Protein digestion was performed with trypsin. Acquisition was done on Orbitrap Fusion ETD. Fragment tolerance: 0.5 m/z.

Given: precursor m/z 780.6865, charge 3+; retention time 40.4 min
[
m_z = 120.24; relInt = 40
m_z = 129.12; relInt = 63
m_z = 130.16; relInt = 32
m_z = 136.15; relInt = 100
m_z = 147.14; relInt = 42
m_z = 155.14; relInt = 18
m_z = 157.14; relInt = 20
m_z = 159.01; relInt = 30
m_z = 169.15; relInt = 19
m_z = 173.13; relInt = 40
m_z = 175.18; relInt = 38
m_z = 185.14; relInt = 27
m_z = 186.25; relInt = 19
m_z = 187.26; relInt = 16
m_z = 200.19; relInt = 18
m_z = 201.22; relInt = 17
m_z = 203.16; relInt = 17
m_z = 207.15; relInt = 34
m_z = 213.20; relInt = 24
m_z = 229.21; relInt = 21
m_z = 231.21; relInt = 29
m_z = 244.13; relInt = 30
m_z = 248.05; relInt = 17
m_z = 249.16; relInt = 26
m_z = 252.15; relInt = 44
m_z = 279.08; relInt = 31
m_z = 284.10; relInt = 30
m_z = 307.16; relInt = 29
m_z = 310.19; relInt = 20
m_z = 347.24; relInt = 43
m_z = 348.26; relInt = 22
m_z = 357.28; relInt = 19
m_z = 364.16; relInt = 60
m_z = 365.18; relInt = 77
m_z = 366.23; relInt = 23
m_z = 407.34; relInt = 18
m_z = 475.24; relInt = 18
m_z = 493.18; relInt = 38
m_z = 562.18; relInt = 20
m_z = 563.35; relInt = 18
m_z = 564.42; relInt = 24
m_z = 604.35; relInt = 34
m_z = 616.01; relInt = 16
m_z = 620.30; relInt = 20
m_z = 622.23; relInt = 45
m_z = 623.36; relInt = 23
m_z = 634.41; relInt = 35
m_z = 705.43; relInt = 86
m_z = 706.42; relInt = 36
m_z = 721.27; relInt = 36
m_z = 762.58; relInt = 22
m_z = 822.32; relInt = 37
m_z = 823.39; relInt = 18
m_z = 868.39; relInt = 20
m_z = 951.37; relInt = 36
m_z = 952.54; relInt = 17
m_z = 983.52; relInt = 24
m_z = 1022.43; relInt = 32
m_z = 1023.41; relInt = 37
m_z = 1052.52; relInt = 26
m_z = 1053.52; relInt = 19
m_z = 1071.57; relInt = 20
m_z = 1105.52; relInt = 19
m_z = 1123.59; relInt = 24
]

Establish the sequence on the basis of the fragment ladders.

With m/z 780.6865 and charge 3+, the precursor has a neutral mass of 2339.038 Da.

y series read C-terminus first; origin at water plus a proton (19.018):
y1 147.14: +128.12 = K/Q
y2 307.16: +160.02 = C(+57.02)
y3 364.16: +57.00 = G
y4 493.18: +129.02 = E
y5 622.23: +129.05 = E
y6 721.27: +99.04 = V
y7 822.32: +101.05 = T
y8 951.37: +129.05 = E
y9 1022.43: +71.06 = A
y10 1123.59: +101.16 = T
MH+ minus the last y ion: 1216.45 = unidentified residues

Stepping through the b ions from the N-terminus, beginning from a proton (1.007):
b2 252.15: +251.14 = a gap, perhaps H + N
b3 365.18: +113.03 = L/I
b 634.41: +269.23 = a gap, perhaps L/I + R
b 705.43: +71.02 = A
b 868.39: +162.96 = Y
b 983.52: +115.13 = D

From b 983.52, y 1123.59 and the neutral mass: 233.94 = a gap, perhaps A + Y, or F + S, or H + P, or M(+15.99) + S

These singly charged ions give only part of the sequence: <251.14>L<269.23>AYD<233.94>TAETVEEGC(cam)(K/Q). L is written for L/I.

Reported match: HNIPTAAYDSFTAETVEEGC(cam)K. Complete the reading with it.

251.14: HN, 251.102 by calculation
269.23: PTA, 269.138 by calculation
233.94: SF, 234.100 by calculation
Peptide mass: 2339.038 Da (calculated).

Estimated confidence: very strong, 99%
Fragment matches: 120.24 = imm(F), 129.12 = y1-H2O, 136.15 = imm(Y), 147.14 = y1, 252.15 = b2, 307.16 = y2, 364.16 = y3, 365.18 = b3, 366.23 = b3 13C, 475.24 = y4-H2O, 493.18 = y4, 562.18 = y10^2, 622.23 = y5, 623.36 = y5 13C, 634.41 = b6, 705.43 = b7, 706.42 = b7 13C, 721.27 = y6, 822.32 = y7, 823.39 = y7 13C, 868.39 = b8, 951.37 = y8, 952.54 = y8 13C, 983.52 = b9, 1022.43 = y9, 1123.59 = y10